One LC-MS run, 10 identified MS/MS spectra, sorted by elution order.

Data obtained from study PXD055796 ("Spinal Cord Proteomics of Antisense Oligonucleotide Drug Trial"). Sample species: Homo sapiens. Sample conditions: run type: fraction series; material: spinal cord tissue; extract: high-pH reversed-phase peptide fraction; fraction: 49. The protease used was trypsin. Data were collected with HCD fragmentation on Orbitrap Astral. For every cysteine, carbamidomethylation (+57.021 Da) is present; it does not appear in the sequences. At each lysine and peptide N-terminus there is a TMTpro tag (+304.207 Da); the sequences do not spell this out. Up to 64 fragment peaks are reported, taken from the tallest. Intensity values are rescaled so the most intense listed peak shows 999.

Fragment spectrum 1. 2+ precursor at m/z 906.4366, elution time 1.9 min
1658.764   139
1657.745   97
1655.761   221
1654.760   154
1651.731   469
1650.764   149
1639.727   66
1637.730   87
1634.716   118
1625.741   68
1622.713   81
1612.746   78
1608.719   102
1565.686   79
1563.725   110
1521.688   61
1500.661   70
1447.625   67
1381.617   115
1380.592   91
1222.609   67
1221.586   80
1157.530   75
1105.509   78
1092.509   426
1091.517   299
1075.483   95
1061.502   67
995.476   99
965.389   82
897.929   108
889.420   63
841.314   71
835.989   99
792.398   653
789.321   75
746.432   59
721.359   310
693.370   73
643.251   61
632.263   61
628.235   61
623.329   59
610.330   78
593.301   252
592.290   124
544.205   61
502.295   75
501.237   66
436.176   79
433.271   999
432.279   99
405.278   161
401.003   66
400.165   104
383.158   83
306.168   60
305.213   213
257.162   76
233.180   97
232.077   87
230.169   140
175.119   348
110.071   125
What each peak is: 175.119 y1 | 592.290 y5 | 792.398 y7 | 1091.517 y10 | 433.271 b1 | 593.301 b2 | 721.359 b3 | 1637.730 b12 | 257.162 y2-NH3 | 889.420 y8-H2O | 405.278 a1 | 693.370 a3 | 897.929 p-NH3^2 | 305.213 whole tag
Best candidate: QCQPSDTVCASVR
Certainty: confident, 98%
Modified residues: only the fixed ones
Calculated mass: 1810.8627 Da
Precursor mass error: -2.2 ppm
Backbone bonds with an ion: 6 of 12
Stretches of unproven order: P4-D6, T7-V8, C9-V12

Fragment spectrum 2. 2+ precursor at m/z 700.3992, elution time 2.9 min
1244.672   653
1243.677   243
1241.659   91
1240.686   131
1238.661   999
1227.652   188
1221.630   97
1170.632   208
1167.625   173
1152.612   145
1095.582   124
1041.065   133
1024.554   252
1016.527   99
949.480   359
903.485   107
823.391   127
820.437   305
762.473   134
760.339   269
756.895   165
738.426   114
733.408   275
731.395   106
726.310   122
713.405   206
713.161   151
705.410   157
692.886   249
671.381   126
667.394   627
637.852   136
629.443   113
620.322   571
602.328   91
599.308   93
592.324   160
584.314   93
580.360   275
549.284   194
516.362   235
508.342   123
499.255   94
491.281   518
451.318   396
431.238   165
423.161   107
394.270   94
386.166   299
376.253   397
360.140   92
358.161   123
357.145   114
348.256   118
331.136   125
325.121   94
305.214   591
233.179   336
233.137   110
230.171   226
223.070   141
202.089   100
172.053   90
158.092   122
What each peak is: 451.318 y1 | 580.360 y2 | 667.394 y3 | 1024.554 y6 | 376.253 b1 | 491.281 b2 | 620.322 b3 | 733.408 b4 | 820.437 b5 | 949.480 b6 | 762.473 y4-H2O | 348.256 a1 | 592.324 a3 | 705.410 a4 | 358.161 internal DEL | 305.214 whole tag
Best candidate: ADELSEK
Certainty: confident, 99%
Modified residues: only the fixed ones
Calculated mass: 1398.7852 Da
Precursor mass error: -0.9 ppm
Backbone bonds with an ion: 6 of 6
Stretches of unproven order: none

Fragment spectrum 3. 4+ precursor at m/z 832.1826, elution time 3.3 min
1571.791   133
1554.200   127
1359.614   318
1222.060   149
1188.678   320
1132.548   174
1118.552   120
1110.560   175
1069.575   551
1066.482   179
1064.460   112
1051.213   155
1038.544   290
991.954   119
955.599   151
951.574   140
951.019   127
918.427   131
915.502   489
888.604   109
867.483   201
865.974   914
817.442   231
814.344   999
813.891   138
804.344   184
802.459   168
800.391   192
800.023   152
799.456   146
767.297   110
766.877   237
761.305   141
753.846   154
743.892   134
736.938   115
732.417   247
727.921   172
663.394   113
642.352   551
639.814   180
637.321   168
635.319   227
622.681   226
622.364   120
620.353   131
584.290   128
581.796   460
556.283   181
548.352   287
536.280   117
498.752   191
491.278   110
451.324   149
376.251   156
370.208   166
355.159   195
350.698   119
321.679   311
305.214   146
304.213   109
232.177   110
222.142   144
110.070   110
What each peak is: 451.324 y1 | 865.974 y10^2 | 915.502 y11^2 | 951.019 y12^2 | 642.352 b3 | 321.679 b3^2 | 370.208 b4^2 | 498.752 b6^2 | 1110.560 b7 | 991.954 b15^2 | 1222.060 b19^2 | 548.352 y4-H2O^2 | 663.394 y6-H2O^2 | 727.921 y7-NH3^2 | 799.456 y9-H2O^2 | 639.814 b8-H2O^2 | 355.159 internal PEQ | 110.070 imm H | 305.214 whole tag
Best candidate: HAEPEQNWEAVDGSQTETEKK
Certainty: confident, 98%
Modified residues: only the fixed ones
Calculated mass: 3324.7044 Da
Precursor mass error: -0.9 ppm
Backbone bonds with an ion: 10 of 20
Stretches of unproven order: H1-E3, E5-Q6, W8-E9, D12-Q15, T16-E19

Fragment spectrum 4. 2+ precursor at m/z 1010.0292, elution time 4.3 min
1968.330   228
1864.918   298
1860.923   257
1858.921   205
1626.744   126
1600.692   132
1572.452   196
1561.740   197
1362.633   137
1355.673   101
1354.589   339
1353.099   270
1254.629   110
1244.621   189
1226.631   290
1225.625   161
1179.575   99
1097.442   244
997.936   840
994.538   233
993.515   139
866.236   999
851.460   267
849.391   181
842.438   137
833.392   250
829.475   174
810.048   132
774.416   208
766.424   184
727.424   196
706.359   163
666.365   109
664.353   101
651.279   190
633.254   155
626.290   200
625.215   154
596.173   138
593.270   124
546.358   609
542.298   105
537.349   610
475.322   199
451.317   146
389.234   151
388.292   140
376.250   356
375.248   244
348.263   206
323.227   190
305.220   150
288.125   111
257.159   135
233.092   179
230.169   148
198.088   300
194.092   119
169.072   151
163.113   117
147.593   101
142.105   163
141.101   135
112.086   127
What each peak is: 451.317 y1 | 766.424 y4 | 994.538 y6 | 376.250 b1 | 475.322 b2 | 546.358 b3 | 1179.575 y8-NH3 | 348.263 a1
Best candidate: AVANYDSVEEGEK
Certainty: fairly confident, 90%
Modified residues: only the fixed ones
Calculated mass: 2018.0453 Da
Precursor mass error: -0.7 ppm
Backbone bonds with an ion: 6 of 12
Stretches of unproven order: N4-S7, V8-E9, E10-E12

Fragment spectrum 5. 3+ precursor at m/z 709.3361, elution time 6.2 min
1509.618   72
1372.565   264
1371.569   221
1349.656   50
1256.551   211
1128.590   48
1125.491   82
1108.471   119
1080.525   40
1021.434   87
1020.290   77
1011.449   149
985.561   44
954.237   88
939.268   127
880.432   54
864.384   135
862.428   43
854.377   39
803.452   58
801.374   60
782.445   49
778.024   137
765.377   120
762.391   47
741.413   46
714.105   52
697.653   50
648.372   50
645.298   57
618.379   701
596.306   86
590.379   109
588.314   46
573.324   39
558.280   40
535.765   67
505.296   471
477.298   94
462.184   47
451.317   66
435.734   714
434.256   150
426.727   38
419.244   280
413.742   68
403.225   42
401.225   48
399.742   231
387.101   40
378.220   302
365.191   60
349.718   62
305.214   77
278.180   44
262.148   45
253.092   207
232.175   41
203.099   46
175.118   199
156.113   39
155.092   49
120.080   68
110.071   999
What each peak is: 175.118 y1 | 419.244 y3 | 864.384 y7 | 1011.449 y8 | 1125.491 y9 | 1256.551 y10 | 1371.569 y11 | 434.256 b1 | 505.296 b2 | 618.379 b3 | 378.220 b4^2 | 435.734 b5^2 | 558.280 b7^2 | 1349.656 b9 | 854.377 b12^2 | 645.298 y5-H2O | 1108.471 y9-NH3 | 426.727 b5-H2O^2 | 477.298 a2 | 590.379 a3 | 253.092 internal HD | 110.071 imm H | 120.080 imm F | 305.214 whole tag | 1372.565 y11 isotope
Best candidate: EAIHDMNFSNEDMIR
Certainty: confident, 99%
Modified residues: only the fixed ones
Calculated mass: 2124.9893 Da
Precursor mass error: -1.3 ppm
Backbone bonds with an ion: 11 of 14
Stretches of unproven order: N10-D12, M13-I14

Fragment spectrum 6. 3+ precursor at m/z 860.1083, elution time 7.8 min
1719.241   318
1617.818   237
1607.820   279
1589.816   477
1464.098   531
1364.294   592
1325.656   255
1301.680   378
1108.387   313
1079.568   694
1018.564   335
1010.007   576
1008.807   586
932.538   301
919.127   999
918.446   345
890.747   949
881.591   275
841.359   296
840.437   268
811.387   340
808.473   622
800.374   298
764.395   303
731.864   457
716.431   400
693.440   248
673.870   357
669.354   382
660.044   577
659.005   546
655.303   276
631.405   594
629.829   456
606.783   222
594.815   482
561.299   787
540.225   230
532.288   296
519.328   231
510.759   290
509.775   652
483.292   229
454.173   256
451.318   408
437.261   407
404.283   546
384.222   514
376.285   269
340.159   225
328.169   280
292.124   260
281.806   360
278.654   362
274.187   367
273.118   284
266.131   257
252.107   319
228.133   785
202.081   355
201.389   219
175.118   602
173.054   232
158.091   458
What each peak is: 175.118 y1 | 274.187 y2 | 561.299 y5 | 918.446 y8 | 1301.680 y12 | 1617.818 y15 | 404.283 b1 | 631.405 b3 | 1018.564 b7 | 158.091 y1-NH3 | 376.285 a1
Best candidate: VQVNSEGCVQGVVLEDGTEVR
Certainty: fairly confident, 90%
Modified residues: only the fixed ones
Calculated mass: 2577.3029 Da
Precursor mass error: +0.1 ppm
Backbone bonds with an ion: 9 of 20
Stretches of unproven order: Q2-V3, N4-E6, C8-V9, Q10-V13, L14-D16, G17-E19

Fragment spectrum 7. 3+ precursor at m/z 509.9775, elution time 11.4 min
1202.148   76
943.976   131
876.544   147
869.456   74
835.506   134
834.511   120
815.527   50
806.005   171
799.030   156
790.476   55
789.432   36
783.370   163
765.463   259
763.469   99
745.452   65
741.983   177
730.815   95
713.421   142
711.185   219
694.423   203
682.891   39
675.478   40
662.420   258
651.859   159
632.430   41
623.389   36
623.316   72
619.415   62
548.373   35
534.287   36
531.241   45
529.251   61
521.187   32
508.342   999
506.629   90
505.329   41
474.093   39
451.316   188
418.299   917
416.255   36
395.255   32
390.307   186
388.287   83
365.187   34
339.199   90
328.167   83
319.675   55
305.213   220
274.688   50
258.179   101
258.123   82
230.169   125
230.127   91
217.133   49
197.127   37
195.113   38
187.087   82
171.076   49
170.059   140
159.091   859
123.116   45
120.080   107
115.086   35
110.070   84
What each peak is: 451.316 y1 | 508.342 y2 | 694.423 y3 | 765.463 y4 | 418.299 b1 | 662.420 b3 | 763.469 b4 | 834.511 b5 | 339.199 y3-NH3^2 | 745.452 b4-H2O | 390.307 a1 | 230.127 internal AW-CO | 258.123 internal AW | 120.080 imm F | 159.091 imm W | 305.213 whole tag
Best candidate: IPFTAWGK
Certainty: confident, 99%
Modified residues: only the fixed ones
Calculated mass: 1526.9106 Da
Precursor mass error: +0.0 ppm
Backbone bonds with an ion: 6 of 7
Stretches of unproven order: P2-F3

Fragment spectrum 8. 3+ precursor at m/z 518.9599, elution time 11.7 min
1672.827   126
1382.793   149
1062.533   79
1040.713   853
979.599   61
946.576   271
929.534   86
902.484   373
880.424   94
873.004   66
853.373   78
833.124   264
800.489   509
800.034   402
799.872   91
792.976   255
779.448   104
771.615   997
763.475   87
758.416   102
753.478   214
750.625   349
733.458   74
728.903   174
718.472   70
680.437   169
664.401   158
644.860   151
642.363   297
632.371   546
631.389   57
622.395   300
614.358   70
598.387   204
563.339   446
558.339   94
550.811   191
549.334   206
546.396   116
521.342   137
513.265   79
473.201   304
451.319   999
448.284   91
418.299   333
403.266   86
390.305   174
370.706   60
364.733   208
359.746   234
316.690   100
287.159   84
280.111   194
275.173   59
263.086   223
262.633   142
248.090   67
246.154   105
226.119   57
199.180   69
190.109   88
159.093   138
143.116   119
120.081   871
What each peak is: 451.319 y1 | 598.387 y2 | 758.416 y3 | 418.299 b1 | 549.334 b2 | 632.371 b3-H2O | 779.448 b4-H2O | 390.305 a1 | 521.342 a2 | 622.395 a3 | 120.081 imm F
Best candidate: IMTFCFK
Certainty: fairly confident, 95%
Modified residues: only the fixed ones
Calculated mass: 1553.8595 Da
Precursor mass error: -1.1 ppm
Backbone bonds with an ion: 5 of 6
Stretches of unproven order: T3-F4

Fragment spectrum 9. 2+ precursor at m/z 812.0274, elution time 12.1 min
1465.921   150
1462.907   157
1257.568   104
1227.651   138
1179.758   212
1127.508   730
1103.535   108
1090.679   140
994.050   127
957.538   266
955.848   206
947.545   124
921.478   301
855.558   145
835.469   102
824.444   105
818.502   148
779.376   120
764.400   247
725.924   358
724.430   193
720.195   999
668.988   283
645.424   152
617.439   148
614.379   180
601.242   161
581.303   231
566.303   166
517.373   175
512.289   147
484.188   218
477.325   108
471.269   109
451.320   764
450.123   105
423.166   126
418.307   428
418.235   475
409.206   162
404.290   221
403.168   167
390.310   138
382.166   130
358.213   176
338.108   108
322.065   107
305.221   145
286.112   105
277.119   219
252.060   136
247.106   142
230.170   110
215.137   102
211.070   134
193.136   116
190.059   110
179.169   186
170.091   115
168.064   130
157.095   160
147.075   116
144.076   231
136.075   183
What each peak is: 451.320 y1 | 404.290 b1 | 517.373 b2 | 645.424 b3 | 855.558 b5 | 617.439 a3
Best candidate: VIQPIFLGK
Certainty: fairly confident, 90%
Modified residues: only the fixed ones
Calculated mass: 1622.0416 Da
Precursor mass error: -0.9 ppm
Backbone bonds with an ion: 5 of 8
Stretches of unproven order: P4-I5, F6-G8

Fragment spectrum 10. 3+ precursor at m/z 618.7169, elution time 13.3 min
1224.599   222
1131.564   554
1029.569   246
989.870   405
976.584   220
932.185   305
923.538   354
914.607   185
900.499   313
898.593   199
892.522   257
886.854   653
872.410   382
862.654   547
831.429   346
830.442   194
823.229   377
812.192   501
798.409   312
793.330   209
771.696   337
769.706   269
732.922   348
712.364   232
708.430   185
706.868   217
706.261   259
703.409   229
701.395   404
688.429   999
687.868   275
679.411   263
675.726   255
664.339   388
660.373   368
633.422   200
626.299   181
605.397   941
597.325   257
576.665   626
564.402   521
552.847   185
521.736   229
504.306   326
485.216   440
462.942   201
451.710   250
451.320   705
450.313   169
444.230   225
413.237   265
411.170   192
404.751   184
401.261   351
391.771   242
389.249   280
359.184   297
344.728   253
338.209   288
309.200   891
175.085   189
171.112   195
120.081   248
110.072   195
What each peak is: 451.320 y1 | 564.402 y2 | 504.306 b2 | 688.429 b4 | 914.607 b6 | 633.422 y3-H2O
Best candidate: AQLAILGMTSLK
Certainty: fairly confident, 90%
Modified residues: only the fixed ones
Calculated mass: 1853.1305 Da
Precursor mass error: -0.9 ppm
Backbone bonds with an ion: 5 of 11
Stretches of unproven order: A1-Q2, L3-A4, G7-S10